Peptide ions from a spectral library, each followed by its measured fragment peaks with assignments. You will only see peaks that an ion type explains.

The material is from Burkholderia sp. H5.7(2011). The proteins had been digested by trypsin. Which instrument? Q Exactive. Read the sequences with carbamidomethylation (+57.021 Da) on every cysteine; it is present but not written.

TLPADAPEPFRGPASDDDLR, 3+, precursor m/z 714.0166
169.097 26 int PA
175.119 12 y1
187.144 81 a2
199.108 4 int PE-CO
215.139 15 b2
227.103 4 int PE
271.177 3 y2-NH3
284.124 52 int PAD
288.203 93 y2
355.161 35 int PADA
403.230 11 y3
518.259 10 y4
581.257 4 int PADAPE
642.640 29 y18+++
673.328 24 y12++
737.849 4 y13++
777.869 3 y14-NH3++
786.378 100 y14++
813.384 3 y15-NH3++
821.897 67 y15++
870.893 3 y16-NH3++
879.410 60 y16++
906.421 3 y17-NH3++
914.928 44 y17++
945.423 4 y9
954.444 3 y18-H2O++
963.457 69 y18++
1328.628 2 y12-NH3
Confidence: 0.99